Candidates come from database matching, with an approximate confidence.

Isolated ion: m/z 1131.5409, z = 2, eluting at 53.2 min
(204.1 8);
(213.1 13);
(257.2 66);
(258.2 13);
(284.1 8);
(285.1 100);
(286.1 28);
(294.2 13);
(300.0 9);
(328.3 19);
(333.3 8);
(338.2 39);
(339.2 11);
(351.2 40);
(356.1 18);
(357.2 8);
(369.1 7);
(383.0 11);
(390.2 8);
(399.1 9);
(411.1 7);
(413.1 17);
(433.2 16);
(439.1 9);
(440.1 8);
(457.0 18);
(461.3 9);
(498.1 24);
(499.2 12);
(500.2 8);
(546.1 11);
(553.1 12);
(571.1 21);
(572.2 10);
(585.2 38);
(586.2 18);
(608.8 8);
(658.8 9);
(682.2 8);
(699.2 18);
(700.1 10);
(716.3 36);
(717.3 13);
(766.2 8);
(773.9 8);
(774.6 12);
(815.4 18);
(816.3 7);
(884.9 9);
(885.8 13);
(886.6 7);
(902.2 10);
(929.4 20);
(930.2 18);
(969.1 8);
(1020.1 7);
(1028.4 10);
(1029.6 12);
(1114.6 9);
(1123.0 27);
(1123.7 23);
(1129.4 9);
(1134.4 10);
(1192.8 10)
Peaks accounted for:
y2: 294.2
y3: 351.2
y4: 498.1
y5: 585.2
y6: 716.3
y7: 815.4
y8: 929.4
y9: 1028.4
y10: 1129.4
b2: 285.1
b3: 356.1
b4: 457.0
b5: 571.1
b6: 699.2
b3-H2O: 338.2
b4-H2O: 439.1
b5-H2O: 553.1
b6-NH3: 682.2
a2: 257.2
a3: 328.3
b5 M+1: 572.2
y5 M+1: 586.2
b6 M+1: 700.1
y6 M+1: 717.3
y7 M+1: 816.3
Candidates, best first:
1. HFATNQGETFTVNVMSFGFK - secure, 99%
Molecular formula: C103H148N26O30S | Matched intensity: 58% | Backbone bonds with an ion: 14 of 19 | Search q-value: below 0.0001 | From protein: Nucleotide-binding protein YvcJ (yvcJ, O06973) | Position in protein: 162-181 | Protein's organism: Bacillus subtilis | Observed mass: 2261.067 Da

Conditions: The sample comes from Bacillus subtilis subsp. subtilis NCIB 3610 = ATCC 6051 = DSM 10. Conditions of this sample: strain: NCIB 3610; material: pellicle biofilm cells; time: 32 h. Protease for the digest: trypsin. Fragmentation type: HCD. Fragment masses are of low resolution, good to about 0.5 m/z.